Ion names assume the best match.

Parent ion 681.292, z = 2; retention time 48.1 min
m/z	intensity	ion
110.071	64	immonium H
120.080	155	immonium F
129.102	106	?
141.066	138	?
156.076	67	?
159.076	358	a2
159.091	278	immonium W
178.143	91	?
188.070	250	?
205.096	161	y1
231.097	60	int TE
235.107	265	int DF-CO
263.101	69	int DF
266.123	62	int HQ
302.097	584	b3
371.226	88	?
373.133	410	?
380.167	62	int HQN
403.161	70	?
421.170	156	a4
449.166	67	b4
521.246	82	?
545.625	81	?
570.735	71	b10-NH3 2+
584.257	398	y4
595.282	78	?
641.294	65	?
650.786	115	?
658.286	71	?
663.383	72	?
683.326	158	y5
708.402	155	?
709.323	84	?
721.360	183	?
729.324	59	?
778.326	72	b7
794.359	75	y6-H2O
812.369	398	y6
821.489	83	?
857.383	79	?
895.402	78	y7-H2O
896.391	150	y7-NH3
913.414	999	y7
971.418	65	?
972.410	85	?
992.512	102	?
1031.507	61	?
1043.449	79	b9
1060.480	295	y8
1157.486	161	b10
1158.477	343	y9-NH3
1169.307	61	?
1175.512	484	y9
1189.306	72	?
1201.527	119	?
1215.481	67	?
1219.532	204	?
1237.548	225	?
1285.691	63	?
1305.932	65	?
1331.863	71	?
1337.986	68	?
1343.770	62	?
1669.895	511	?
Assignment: GEDFTEVHQNW
Probability: 99%
Not ruled out: none found
Chemical formula: C60H80N16O21; From protein: H/ACA ribonucleoprotein complex non-core subunit NAF1 (NAF1, Q96HR8); Protein's organism: Homo sapiens; Precursor neutral mass: 1360.569 Da

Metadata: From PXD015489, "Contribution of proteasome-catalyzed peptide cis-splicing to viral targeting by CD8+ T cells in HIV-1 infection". Organism(s): Homo sapiens. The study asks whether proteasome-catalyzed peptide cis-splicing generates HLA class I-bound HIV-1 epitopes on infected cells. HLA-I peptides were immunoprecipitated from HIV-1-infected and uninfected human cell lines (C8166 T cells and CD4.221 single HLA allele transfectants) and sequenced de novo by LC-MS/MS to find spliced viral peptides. Experimental condition: strain: C8166; material: T cell line cells; treatment: HIV-1 IIIB infection; extract: HLA class I-bound peptides (W6/32 immunoprecipitation). Undigested sample; no protease applied. The instrument in this experiment was Orbitrap Fusion Lumos.